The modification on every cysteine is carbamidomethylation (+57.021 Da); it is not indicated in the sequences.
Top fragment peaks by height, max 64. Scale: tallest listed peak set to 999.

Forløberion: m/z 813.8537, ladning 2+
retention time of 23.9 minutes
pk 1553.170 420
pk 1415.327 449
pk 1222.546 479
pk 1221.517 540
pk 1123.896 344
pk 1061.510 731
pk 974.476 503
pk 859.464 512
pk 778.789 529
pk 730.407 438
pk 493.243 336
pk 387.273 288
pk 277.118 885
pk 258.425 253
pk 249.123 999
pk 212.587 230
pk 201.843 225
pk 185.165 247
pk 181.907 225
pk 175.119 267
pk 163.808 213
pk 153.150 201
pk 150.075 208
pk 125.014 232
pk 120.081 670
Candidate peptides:
- FEECSDEVEDVLR (high, 99%)
Mods: only the fixed ones
Elemental formula: C67H103N17O28S
Monoisotopic mass: 1625.6879 Da
Precursor error: +3.0 ppm
Intensity explained: 51%
Backbone bonds with an ion: 7 of 12
Neutral mass: 1625.693 Da
Stretches of unproven order: F1-E2, E3-C4, V8-D10, V11-L12
Ions assigned:
Imm-F 120.08
y1 175.12
a2 249.12
b2 277.12
y3 387.27
y6 730.41
y7 859.46
y8 974.48
y9 1061.51

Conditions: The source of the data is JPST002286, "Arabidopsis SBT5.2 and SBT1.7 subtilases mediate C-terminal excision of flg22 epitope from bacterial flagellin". Experimental condition: organism: Arabidopsis thaliana; strain: Columbia; material: native 2D gel piece of submerged culture medium; genotype: wild type; medium: B5 liquid medium with 1% sucrose; extract: in-gel Lys-C/trypsin digest. The proteins were cleaved with trypsin. Precursors were fragmented using HCD; instrument: Q Exactive.